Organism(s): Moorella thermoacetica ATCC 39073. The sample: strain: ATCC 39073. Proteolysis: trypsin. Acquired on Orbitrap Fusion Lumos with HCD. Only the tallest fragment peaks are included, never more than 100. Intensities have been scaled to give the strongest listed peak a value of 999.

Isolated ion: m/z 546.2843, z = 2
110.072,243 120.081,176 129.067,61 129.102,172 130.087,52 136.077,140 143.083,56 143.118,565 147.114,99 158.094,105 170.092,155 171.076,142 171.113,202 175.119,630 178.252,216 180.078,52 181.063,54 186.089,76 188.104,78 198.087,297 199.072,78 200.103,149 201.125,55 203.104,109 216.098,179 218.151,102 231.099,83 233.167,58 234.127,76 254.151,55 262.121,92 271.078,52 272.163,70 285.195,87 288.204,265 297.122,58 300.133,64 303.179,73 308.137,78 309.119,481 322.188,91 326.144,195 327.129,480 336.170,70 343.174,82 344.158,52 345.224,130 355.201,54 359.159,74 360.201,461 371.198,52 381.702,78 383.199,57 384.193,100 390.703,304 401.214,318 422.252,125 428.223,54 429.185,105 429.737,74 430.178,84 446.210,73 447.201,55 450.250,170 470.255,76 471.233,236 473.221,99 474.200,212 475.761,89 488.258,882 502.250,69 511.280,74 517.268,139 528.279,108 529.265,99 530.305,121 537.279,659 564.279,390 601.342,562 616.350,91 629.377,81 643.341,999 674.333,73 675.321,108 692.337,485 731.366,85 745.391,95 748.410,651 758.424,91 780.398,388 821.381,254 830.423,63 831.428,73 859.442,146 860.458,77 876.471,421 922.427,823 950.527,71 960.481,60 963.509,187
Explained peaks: 175.12 y1+, 303.18 y2+, 360.20 y3+, 488.26 y4+, 601.34 y5+, 748.41 y6+, 876.47 y7+, 963.51 y8+, 216.10 b2+, 344.16 b3+, 158.09 y1-NH3+, 343.17 y3-NH3+, 471.23 y4-NH3+, 859.44 y7-NH3+, 198.09 b2-H2O+, 199.07 b2-NH3+, 326.14 b3-H2O+, 327.13 b3-NH3+, 473.22 b4-H2O+, 474.20 b4-NH3+, 188.10 a2+, 537.28 parent-H2O++, 120.08 F immonium
Sequence: QSQFIQGQR
Confidence: high, 99%
Modifications: none
Elemental formula: C46H74N16O15
Monoisotopic mass: 1090.5520 Da
Bond coverage: 8 of 8
Precursor neutral mass: 1090.554 Da
Residues whose order the peaks leave open: none
Probably mixed in: AVTEQYPER (2+), giving 171.11 b2+, 272.16 b3+, 401.21 y3+, 529.27 b5+, 564.28 y4+, 692.34 y5+, 821.38 y6+, 922.43 y7+